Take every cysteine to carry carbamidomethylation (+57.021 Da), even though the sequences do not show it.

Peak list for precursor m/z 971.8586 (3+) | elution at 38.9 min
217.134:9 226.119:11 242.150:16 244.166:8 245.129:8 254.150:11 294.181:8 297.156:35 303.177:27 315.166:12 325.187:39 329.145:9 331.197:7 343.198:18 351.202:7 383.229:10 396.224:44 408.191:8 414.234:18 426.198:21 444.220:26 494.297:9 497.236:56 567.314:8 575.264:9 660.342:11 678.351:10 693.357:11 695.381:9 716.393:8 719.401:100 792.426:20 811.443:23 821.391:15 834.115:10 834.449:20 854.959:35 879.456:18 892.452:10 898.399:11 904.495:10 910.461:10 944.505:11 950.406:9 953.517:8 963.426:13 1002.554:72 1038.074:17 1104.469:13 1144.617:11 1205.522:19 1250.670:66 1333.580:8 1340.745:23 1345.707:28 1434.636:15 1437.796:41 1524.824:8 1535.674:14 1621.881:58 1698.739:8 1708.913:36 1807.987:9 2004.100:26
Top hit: AVATAPAQEAPVVSPSPPVTVEVKQESPK
How sure: confident
PTMs: none | Theoretical neutral mass: 2912.5495 Da | Error: +1.5 ppm | Intensity explained: 70% | Bond coverage: 16 of 28 | From protein: DNA ligase (lig, P73196) | Organism: Synechocystis sp. | Neutral mass: 2912.554 Da | Order taken from the database: A1-A3, P6-E9, P11-V12, P18-V19, T20-V21, E22-V23, K24-E26, P28-K29
Assigned peaks:
244.166,y2
331.197,y3
716.393,y6
944.505,y8
1144.617,y10
1340.745,y12
1437.796,y13
719.401,y13²⁺
1524.824,y14
1621.881,y15
811.443,y15²⁺
1708.913,y16
854.959,y16²⁺
1807.987,y17
904.495,y17²⁺
2004.100,y19
1002.554,y19²⁺
1038.074,y20²⁺
1250.670,y24²⁺
242.150,b3
343.198,b4
414.234,b5
910.461,b10
325.187,b4-H2O
396.224,b5-H2O
693.357,b8-NH3
892.452,b10-H2O
294.181,PPV internal
297.156,PAQ internal
329.145,AQE internal
383.229,PVVS internal
426.198,PAQE internal
494.297,PPVTV internal
497.236,PAQEA internal
567.314,PVVSPS internal

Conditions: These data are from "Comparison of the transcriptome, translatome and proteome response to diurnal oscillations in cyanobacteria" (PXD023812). The sample originates from Synechocystis sp. PCC 6803 substr. GT-I. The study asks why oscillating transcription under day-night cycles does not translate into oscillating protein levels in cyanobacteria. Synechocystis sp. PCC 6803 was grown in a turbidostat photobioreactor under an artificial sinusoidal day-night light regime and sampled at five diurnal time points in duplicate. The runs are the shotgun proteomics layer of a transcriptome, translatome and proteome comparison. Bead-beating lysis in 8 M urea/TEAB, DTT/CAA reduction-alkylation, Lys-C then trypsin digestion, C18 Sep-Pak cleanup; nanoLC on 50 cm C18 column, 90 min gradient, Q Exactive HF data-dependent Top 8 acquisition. Recorded for this sample: strain: PCC 6803 substrain GT-I; material: cells; medium: BG-11; setting: turbidostat photobioreactor, artificial day-night light regime, 7% CO2. Enzymatic digestion was performed using trypsin. Tandem mass spectra were obtained on Q Exactive HF by means of HCD fragmentation.